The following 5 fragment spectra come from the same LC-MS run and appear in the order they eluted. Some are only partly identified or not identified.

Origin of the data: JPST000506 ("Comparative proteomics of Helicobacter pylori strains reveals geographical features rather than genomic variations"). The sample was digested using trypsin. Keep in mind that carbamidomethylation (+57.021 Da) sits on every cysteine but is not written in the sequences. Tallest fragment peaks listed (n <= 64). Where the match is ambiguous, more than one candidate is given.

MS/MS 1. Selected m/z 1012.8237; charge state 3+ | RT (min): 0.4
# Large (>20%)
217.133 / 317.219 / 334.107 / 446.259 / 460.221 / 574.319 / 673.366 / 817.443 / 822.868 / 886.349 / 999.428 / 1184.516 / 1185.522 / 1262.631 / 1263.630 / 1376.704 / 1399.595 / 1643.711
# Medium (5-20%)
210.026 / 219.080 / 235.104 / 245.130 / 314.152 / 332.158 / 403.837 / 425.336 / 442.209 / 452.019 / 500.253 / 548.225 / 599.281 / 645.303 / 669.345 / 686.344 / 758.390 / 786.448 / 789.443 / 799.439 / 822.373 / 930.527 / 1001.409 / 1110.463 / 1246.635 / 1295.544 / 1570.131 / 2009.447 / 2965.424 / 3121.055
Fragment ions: no ion series assigned
Match: unidentified
Neutral mass: 3035.449 Da

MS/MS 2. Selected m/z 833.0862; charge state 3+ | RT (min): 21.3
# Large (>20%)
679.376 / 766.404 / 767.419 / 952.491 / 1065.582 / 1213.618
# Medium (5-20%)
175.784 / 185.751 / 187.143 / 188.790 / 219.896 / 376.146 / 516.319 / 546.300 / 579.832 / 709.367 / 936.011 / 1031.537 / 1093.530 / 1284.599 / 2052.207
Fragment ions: no ion series assigned
Match: none found
Neutral mass: 2496.237 Da

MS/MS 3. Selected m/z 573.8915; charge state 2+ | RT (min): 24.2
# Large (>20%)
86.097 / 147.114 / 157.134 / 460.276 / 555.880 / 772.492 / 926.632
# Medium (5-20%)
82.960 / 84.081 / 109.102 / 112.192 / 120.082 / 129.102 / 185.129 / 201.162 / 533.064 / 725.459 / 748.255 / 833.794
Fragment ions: no ion series assigned
Match: unassigned
Neutral mass: 1145.768 Da

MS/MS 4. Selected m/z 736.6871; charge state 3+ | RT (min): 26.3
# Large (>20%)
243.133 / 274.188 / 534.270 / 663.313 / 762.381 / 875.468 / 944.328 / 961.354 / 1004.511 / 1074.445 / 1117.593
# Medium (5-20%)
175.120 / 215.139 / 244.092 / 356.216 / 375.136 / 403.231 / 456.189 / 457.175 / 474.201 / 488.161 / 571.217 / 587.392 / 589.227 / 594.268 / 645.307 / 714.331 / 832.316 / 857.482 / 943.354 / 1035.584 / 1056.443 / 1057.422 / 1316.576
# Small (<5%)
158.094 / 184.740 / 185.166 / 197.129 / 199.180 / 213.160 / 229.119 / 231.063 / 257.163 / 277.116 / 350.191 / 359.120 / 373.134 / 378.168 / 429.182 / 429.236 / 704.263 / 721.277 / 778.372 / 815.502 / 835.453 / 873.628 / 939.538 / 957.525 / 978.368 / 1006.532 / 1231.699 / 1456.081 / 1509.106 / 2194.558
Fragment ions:
| m/z | ion |
|---|---|
| 175.12 | y1 +R |
| 274.19 | y2 +V |
| 403.23 | y3 +E |
| 778.37 | y6 +VEM[Oxidation] |
| 244.09 | b2 +QD |
| 375.14 | b3 +M |
| 474.20 | b4 +V |
| 589.23 | b5 +D |
| 704.26 | b6 +D |
| 832.32 | b7 +Q |
| 961.35 | b8 +E |
| 1074.45 | b9 +L |
| 1316.58 | b11 +LE |
| 158.09 | y1-NH3 |
| 257.16 | y2-NH3 |
| 456.19 | b4-H2O |
| 457.18 | b4-NH3 |
| 571.22 | b5-H2O |
| 943.35 | b8-H2O |
| 944.33 | b8-NH3 |
| 1056.44 | b9-H2O |
| 1057.42 | b9-NH3 |
| 356.22 | internal ELL |
| 359.12 | internal DDQ |
| 373.13 | internal DQE |
| 488.16 | internal DDQE |
Match: QDMVDDQELLELVEM[Oxidation]EVR as its M+1 isotope, fairly high, 90%
Monoisotopic mass: 2206.0134 Da
Neutral mass: 2207.039 Da (M+1 peak)

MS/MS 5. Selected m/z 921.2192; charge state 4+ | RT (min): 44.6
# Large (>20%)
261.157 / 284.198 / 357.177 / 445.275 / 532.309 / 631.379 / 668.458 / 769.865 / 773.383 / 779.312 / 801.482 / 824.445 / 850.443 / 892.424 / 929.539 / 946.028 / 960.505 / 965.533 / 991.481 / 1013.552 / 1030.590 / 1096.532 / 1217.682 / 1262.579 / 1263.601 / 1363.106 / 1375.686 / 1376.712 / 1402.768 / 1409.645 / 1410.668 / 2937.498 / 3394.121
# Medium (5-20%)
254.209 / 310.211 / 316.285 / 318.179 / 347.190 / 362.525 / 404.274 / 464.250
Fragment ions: no ion series assigned
Match: no confident match
Neutral mass: 3680.848 Da